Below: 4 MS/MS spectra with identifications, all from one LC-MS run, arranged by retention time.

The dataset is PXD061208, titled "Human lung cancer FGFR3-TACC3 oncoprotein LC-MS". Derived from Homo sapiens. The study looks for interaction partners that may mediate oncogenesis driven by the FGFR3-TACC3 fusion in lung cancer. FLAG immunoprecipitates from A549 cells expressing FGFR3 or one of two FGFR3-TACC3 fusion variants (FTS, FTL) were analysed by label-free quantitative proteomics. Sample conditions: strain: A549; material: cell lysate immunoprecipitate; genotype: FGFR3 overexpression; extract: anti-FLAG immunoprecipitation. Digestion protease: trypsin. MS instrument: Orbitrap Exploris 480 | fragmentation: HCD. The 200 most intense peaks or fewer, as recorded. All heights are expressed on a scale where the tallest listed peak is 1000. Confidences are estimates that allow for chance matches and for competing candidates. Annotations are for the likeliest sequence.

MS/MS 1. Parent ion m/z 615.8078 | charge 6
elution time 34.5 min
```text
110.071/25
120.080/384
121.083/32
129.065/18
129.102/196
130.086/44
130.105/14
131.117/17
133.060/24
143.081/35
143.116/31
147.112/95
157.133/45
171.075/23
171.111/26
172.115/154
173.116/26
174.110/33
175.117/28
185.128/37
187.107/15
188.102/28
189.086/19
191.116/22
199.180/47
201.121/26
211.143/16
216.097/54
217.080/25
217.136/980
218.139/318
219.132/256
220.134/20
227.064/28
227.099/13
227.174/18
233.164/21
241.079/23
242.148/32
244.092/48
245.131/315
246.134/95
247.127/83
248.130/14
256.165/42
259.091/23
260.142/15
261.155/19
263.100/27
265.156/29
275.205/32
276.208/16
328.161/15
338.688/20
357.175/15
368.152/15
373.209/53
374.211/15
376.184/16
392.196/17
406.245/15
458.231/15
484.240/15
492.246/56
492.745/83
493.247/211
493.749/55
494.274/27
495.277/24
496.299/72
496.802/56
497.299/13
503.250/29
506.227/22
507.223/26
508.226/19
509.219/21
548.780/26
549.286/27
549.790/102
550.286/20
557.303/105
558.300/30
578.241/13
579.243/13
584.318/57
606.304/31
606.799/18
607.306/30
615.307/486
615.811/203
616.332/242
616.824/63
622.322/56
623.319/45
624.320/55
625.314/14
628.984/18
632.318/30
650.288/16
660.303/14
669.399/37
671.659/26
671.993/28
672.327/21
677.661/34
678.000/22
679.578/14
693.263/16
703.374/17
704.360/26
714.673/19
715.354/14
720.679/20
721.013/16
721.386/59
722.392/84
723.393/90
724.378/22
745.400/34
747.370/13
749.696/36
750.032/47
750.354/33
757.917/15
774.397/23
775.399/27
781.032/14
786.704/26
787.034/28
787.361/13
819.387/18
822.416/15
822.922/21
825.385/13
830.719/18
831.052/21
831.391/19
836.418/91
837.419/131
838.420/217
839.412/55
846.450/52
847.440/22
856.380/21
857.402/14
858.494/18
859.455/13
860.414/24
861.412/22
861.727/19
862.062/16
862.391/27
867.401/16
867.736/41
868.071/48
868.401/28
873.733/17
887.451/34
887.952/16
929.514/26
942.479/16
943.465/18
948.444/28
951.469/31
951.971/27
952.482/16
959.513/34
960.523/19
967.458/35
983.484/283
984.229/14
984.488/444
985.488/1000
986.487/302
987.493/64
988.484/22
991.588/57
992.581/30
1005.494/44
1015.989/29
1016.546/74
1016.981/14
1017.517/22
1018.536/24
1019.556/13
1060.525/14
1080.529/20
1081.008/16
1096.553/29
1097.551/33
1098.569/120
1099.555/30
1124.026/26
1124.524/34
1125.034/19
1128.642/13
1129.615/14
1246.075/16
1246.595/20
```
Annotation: 147.112 y1 +K; 373.209 y3 +PE; 187.107 y3++; 669.399 y6 +PAK; 991.588 y9 +PPK; 496.299 y9++; 1128.642 y10 +H; 757.917 y13++ +EEK; 951.469 y16++ +EEE; 1015.989 y17++ +E; 677.661 y17+++; 1080.529 y18++ +E; 720.679 y18+++; 1124.026 y19++ +S; 749.696 y19+++; 830.719 y21+++ +DQ; 458.231 b5; 557.303 b6 +V; 704.360 b7 +F; 775.399 b8 +A; 846.450 b9 +A; 959.513 b10 +L; 722.392 b14++; 129.102 y1-H2O; 130.086 y1-NH3; 242.148 y4-H2O++; 942.479 y16-H2O++; 615.811 parent^6; 110.071 imm H; 120.080 imm F; 121.083 imm F M+1; 130.105 y1-H2O M+1; 374.211 y3 M+1; 496.802 y9++ M+1; 497.299 y9++ M+2; 678.000 y17+++ M+1; 721.013 y18+++ M+1; 750.032 y19+++ M+1; 831.052 y21+++ M+1; 831.391 y21+++ M+2; 951.971 y16++ M+1; 960.523 b10 M+1; 1124.524 y19++ M+1; 1125.034 y19++ M+2
Hits:
  TKGGNVFAALIQDQSEEEEEEEKHPPKPAKPEK (confidence 90%)
Error: -5.1 ppm
Explained intensity: 19%
Bond coverage: 17 of 32
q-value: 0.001
Residues whose order the peaks leave open: T1-N5, I11-Q12, D13-Q14, E21-K23, P25-K27, P28-K30, P31-E32

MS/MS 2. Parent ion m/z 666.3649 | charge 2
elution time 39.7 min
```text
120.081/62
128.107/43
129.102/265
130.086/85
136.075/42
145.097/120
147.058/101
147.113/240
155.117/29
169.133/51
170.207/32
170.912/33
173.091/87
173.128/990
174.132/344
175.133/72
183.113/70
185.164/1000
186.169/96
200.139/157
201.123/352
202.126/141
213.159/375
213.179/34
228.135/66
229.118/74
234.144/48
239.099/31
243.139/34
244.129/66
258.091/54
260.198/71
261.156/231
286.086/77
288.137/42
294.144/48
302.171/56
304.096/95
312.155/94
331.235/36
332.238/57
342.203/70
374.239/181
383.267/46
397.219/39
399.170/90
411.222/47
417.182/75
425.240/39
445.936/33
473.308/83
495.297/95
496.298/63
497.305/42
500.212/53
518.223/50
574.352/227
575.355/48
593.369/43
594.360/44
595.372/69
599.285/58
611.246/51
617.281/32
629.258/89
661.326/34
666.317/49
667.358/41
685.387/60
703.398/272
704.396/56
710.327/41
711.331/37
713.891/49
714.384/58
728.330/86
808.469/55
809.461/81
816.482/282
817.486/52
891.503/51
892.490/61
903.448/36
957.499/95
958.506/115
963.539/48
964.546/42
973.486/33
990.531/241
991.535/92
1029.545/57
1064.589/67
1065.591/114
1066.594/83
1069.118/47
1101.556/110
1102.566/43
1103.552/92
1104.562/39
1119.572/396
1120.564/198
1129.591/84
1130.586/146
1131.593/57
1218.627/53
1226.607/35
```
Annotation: 147.113 y1 +K; 261.156 y2 +N; 374.239 y3 +L; 473.308 y4 +V; 574.352 y5 +T; 703.398 y6 +E; 816.482 y7 +L; 990.531 y8 +C[+71.0371]; 1119.572 y9 +E; 1218.627 y10 +V; 213.159 b2 +LV; 342.203 b3 +E; 129.102 y1-H2O; 130.086 y1-NH3; 244.129 y2-NH3; 685.387 y6-H2O; 1101.556 y9-H2O; 185.164 a2; 173.128 int TV-CO; 183.113 int TV-H2O; 200.139 int LN-CO; 201.123 int TV; 228.135 int LN; 229.118 int VE; 286.086 int EC[+71.0371]-H2O; 288.137 int C[+71.0371]L; 304.096 int EC[+71.0371]; 399.170 int EC[+71.0371]L-H2O; 417.182 int EC[+71.0371]L; 186.169 a2 M+1; 575.355 y5 M+1; 704.396 y6 M+1; 817.486 y7 M+1; 991.535 y8 M+1; 1102.566 y9-H2O M+1
Hits:
  LVEC[+71.0371]LETVLNK (confidence 90%)

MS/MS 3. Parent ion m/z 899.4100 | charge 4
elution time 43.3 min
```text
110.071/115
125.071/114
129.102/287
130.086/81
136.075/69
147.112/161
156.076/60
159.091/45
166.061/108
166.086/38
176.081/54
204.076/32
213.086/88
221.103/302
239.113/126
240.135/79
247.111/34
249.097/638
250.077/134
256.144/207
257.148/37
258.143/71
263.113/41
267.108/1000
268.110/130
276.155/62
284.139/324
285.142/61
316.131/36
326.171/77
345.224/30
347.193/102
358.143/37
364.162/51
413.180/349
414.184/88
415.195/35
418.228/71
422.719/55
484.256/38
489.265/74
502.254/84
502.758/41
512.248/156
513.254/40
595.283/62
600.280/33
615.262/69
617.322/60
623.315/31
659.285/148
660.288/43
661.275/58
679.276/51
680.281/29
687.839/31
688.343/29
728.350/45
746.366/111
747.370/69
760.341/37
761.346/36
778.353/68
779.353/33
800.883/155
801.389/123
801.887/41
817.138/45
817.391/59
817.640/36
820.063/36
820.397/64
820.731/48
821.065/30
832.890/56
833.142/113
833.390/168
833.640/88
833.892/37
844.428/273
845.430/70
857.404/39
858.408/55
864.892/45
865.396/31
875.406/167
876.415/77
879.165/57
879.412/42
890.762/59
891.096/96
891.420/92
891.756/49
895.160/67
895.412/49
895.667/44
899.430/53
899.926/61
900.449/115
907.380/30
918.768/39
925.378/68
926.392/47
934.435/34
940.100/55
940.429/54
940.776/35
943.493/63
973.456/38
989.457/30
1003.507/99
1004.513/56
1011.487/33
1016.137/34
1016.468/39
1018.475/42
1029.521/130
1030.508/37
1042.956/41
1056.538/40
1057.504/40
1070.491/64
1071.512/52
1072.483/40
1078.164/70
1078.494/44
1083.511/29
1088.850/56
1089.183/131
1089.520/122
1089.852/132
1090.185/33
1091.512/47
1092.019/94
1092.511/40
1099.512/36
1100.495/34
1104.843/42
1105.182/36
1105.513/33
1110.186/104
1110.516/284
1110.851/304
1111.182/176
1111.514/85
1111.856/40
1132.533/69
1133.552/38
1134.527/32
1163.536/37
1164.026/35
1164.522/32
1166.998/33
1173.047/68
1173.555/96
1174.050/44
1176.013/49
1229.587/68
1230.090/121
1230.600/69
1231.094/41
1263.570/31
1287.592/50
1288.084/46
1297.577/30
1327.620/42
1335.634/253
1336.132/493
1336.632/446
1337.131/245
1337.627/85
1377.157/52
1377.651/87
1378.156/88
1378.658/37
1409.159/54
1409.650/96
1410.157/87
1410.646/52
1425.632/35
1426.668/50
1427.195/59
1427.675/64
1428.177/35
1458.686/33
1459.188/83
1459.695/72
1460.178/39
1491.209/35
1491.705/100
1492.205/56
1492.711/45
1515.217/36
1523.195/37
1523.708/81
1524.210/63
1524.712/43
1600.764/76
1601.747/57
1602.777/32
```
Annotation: 147.112 y1 +K; 276.155 y2 +E; 347.193 y3 +A; 418.228 y4 +A; 489.265 y5 +A; 617.322 y6 +Q; 746.366 y7 +E; 875.406 y8 +E; 1003.507 y9 +K; 502.254 y9++; 1132.533 y10 +E; 623.315 y11++ +I; 687.839 y12++ +E; 1600.764 y14 +PE; 800.883 y14++; 858.408 y15++ +D; 1091.512 y18++ +FYR; 1173.047 y19++ +Y; 1229.587 y20++ +L; 820.063 y20+++; 1335.634 y22++ +PD; 890.762 y22+++; 1409.159 y23++ +M[Oxidation]; 1458.686 y24++ +V; 1523.195 y25++ +E; 1110.186 y27+++ +PW; 832.890 y27++++; 267.108 b2 +EH; 364.162 b3 +P; 679.276 b5 +WE; 778.353 b6 +V; 925.378 b7 +M[Oxidation]; 129.102 y1-H2O; 130.086 y1-NH3; 258.143 y2-H2O; 728.350 y7-H2O; 857.404 y8-H2O; 1491.209 y25-CH4SO++; 249.097 b2-H2O; 661.275 b5-H2O; 760.341 b6-H2O; 907.380 b7-H2O; 1166.998 b18-NH3++; 239.113 a2; 895.160 parent-NH3++++; 213.086 int PD; 247.111 int VM[Oxidation]; 256.144 int PW-CO; 284.139 int PW; 316.131 int WE; 326.171 int PDL; 413.180 int PWE; 415.195 int WEV; 512.248 int PWEV; 659.285 int PWEVM[Oxidation]; 110.071 imm H; 136.075 imm Y; 159.091 imm W; 257.148 int PW-CO M+1; 268.110 b2 M+1; 285.142 int PW M+1; 414.184 int PWE M+1; 502.758 y9++ M+1; 513.254 int PWEV M+1; 660.288 int PWEVM[Oxidation] M+1; 680.281 b5 M+1; 688.343 y12++ M+1; 747.370 y7 M+1; 761.346 b6-H2O M+1; 779.353 b6 M+1; 801.389 y14++ M+1; 801.887 y14++ M+2; 820.397 y20+++ M+1; 820.731 y20+++ M+2; 821.065 y20+++ M+3; 833.142 y27++++ M+1; 833.390 y27++++ M+2; 833.640 y27++++ M+3; 876.415 y8 M+1; 891.096 y22+++ M+1; 895.412 parent-NH3++++ M+1; 895.667 parent-NH3++++ M+2; 1004.513 y9 M+1; 1092.019 y18++ M+1; 1092.511 y18++ M+2; 1110.516 y27+++ M+1; 1110.851 y27+++ M+2; 1111.182 y27+++ M+3; 1173.555 y19++ M+1; 1174.050 y19++ M+2; 1230.090 y20++ M+1; 1230.600 y20++ M+2; 1231.094 y20++ M+3; 1336.132 y22++ M+1; 1336.632 y22++ M+2; 1337.131 y22++ M+3; 1409.650 y23++ M+1; 1410.157 y23++ M+2; 1459.188 y24++ M+1; 1459.695 y24++ M+2; 1491.705 y25-CH4SO++ M+1; 1492.205 y25-CH4SO++ M+2; 1492.711 y25-CH4SO++ M+3; 1523.708 y25++ M+1; 1524.210 y25++ M+2; 1524.712 y25++ M+3
Hits:
  EHPWEVM[Oxidation]PDLYFYRDPEEIEKEEQAAAEK (confidence 99%)
Error: -5.2 ppm
Explained intensity: 68%
Bond coverage: 23 of 28
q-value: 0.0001
Residues whose order the peaks leave open: E1-H2, P8-D9, F12-R14, P16-E17

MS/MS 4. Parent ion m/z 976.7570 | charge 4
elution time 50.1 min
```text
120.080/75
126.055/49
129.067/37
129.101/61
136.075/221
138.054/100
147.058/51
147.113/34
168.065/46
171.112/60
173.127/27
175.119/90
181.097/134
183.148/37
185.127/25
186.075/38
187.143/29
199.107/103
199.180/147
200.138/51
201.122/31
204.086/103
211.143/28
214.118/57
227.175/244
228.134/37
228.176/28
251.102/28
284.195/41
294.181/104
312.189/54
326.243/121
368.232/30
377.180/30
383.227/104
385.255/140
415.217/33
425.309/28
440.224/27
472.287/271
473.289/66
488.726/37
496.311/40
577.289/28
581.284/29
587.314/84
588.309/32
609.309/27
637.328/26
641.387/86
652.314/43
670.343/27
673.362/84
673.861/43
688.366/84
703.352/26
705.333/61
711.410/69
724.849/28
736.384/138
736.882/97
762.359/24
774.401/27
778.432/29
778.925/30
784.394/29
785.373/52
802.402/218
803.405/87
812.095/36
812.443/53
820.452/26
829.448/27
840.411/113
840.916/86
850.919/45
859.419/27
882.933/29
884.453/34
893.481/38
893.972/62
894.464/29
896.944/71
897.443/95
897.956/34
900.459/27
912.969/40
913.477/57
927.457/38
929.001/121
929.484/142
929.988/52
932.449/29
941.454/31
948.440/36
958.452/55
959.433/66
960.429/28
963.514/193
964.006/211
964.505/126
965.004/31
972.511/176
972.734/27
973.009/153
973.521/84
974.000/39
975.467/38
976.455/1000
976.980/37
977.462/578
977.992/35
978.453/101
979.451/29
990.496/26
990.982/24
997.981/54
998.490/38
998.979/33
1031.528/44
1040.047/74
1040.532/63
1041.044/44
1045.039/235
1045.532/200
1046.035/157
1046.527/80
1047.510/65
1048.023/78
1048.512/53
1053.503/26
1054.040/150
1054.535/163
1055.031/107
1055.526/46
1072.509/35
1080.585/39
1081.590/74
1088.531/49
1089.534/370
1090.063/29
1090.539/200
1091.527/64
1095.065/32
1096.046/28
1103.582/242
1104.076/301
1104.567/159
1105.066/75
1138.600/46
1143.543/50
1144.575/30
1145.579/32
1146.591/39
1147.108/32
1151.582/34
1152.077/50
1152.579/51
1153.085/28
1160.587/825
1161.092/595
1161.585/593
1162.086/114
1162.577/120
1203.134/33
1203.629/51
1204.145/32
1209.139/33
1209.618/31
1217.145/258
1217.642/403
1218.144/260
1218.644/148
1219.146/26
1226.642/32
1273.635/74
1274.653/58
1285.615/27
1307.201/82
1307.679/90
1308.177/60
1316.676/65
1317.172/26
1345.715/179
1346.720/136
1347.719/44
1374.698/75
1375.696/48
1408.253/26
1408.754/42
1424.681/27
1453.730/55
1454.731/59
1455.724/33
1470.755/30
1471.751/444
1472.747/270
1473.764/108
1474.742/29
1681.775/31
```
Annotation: 175.119 y1 +R; 385.255 y3 +PL; 472.287 y4 +S; 587.314 y5 +D; 688.366 y6 +T; 802.402 y7 +N; 488.726 y8++ +C[+71.0371]; 1089.534 y9 +L; 1160.587 y10 +A; 1273.635 y11 +I; 637.328 y11++; 1374.698 y12 +T; 1471.751 y13 +P; 736.384 y13++; 227.175 b2 +LL; 326.243 b3 +V; 425.309 b4 +V; 641.387 b6 +TD; 1080.585 b10; 1345.715 b12 +HQ; 673.362 b12++; 778.432 b14++ +PL; 893.481 b16++ +TE; 929.001 b17++ +A; 972.511 b18++ +S; 1054.040 b19++ +Y; 1103.582 b20++ +V; 1217.145 b22++ +NL; 1408.253 b26++; 368.232 y3-NH3; 228.134 y4-NH3++; 670.343 y6-H2O; 784.394 y7-H2O; 785.373 y7-NH3; 958.452 y8-H2O; 959.433 y8-NH3; 1072.509 y9-NH3; 1143.543 y10-NH3; 1453.730 y13-H2O; 1454.731 y13-NH3; 820.452 b15-NH3++; 963.514 b18-H2O++; 1045.039 b19-H2O++; 1095.065 b20-NH3++; 1151.582 b21-H2O++; 1307.201 b24-H2O++; 1307.679 b24-NH3++; 199.180 a2; 171.112 int PT-CO; 173.127 int VT-CO; 181.097 int PT-H2O; 183.148 int PL-CO; 185.127 int IA; 199.107 int PT; 201.122 int VT; 211.143 int PL; 214.118 int VN; 251.102 int SY; 294.181 int PLT-H2O; 312.189 int PLT; 377.180 int YVN; 383.227 int PTIA; 415.217 int VVTD; 440.224 int DPRA; 496.311 int PTIAL; 136.075 imm Y; 228.176 b2 M+1; 473.289 y4 M+1; 673.861 b12++ M+1; 736.882 y13++ M+1; 803.405 y7 M+1; 960.429 y8-NH3 M+1; 973.009 b18++ M+1; 1045.532 b19-H2O++ M+1; 1046.035 b19-H2O++ M+2; 1054.535 b19++ M+1; 1055.031 b19++ M+2; 1055.526 b19++ M+3; 1090.539 y9 M+1; 1104.076 b20++ M+1; 1152.077 b21-H2O++ M+1; 1152.579 b21-H2O++ M+2; 1153.085 b21-H2O++ M+3; 1161.585 y10 M+1; 1217.642 b22++ M+1; 1218.144 b22++ M+2; 1218.644 b22++ M+3; 1308.177 b24-NH3++ M+1; 1346.720 b12 M+1; 1347.719 b12 M+2; 1375.696 y12 M+1; 1408.754 b26++ M+1; 1455.724 y13-NH3 M+1; 1472.747 y13 M+1
Hits:
  LLVVTDPRADHQPLTEASYVNLPTIALC[+71.0371]NTDSPLR (confidence 90%)